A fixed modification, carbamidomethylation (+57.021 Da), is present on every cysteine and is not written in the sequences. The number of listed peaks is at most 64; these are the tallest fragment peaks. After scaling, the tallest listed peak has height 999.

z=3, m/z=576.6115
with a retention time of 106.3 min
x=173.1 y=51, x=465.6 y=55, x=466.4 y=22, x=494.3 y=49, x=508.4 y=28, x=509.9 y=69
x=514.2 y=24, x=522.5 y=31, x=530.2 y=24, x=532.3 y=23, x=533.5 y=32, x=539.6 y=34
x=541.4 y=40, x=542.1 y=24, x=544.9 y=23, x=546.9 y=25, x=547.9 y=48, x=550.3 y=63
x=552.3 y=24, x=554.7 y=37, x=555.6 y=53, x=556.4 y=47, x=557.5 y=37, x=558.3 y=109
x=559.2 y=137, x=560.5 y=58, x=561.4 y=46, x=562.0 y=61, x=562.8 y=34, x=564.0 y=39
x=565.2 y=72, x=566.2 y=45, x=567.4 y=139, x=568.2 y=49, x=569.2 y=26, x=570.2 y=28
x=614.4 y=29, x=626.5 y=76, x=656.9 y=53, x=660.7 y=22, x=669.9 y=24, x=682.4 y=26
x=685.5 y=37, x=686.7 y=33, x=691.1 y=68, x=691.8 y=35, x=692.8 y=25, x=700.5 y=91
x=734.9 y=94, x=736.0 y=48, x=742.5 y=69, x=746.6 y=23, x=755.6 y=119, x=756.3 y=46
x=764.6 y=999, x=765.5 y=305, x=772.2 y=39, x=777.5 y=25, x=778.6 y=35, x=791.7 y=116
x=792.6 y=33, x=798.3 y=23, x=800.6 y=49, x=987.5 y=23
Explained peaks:
- 798.3: y6
- 550.3: y9²⁺ +ATE
- 764.6: y13²⁺
- 700.5: b7
- 734.9: b13²⁺
- 791.7: b14²⁺ +L
- 755.6: y13-H2O²⁺
- 173.1: a2
Top candidate: SIFEGGATELYYVLK and a calcium ion in place of two protons (+37.947 Da), position not fixed by the fragments (high, 90%)
Measured neutral mass: 1726.813 Da

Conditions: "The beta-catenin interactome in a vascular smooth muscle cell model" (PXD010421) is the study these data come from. Sample: Rattus norvegicus. Sample conditions: strain: A10 (ATCC CRL-1476); material: aortic vascular smooth muscle cells; medium: high glucose DMEM with 10% fetal bovine serum; treatment: rabbit serum control pull-down; extract: immunoprecipitate eluate. Proteins were cut into peptides with trypsin. Setup: LTQ Orbitrap Elite, CID. Fragment tolerance: 0.5 m/z.